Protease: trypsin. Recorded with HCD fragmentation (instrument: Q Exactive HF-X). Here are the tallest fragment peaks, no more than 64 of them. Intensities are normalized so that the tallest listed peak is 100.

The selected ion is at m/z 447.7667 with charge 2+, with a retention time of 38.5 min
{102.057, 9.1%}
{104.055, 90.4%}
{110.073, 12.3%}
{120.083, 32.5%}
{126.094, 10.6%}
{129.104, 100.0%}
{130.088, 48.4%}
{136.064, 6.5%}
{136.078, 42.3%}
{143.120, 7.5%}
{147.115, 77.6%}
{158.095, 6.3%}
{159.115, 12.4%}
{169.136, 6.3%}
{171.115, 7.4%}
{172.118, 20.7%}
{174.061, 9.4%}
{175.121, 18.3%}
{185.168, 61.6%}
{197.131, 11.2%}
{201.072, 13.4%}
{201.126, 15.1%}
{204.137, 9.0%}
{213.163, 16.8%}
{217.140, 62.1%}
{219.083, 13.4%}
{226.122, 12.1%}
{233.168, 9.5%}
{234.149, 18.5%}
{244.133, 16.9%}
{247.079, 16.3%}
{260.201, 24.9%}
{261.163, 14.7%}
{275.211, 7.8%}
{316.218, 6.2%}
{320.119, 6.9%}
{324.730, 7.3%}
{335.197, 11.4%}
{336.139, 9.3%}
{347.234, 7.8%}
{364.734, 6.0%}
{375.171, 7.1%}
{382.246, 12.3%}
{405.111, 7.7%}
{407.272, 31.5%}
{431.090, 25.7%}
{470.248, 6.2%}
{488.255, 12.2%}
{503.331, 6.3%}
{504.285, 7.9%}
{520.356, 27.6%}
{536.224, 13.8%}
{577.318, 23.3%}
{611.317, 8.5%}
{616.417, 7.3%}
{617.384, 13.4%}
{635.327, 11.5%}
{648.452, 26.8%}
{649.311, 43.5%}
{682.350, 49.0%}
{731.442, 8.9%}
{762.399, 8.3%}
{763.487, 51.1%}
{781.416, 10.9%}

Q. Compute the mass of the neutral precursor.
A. 893.519 Da, obtained as 2 × (m/z − 1.00728).

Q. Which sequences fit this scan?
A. MDKIFLK [high]

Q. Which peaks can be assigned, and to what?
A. 104.055: imm. M, 120.083: imm. F, 129.104: y1-H2O, 130.088: y1-NH3, 147.115: y1, 219.083: a2, 247.079: b2, 260.201: y2, 316.218: y5-NH3^2, 324.730: y5^2, 375.171: b3, 382.246: y6^2, 407.272: y3, 470.248: b4-H2O, 488.255: b4, 503.331: y4-NH3, 504.285: int(DKIF), 520.356: y4, 635.327: b5, 648.452: y5, 763.487: y6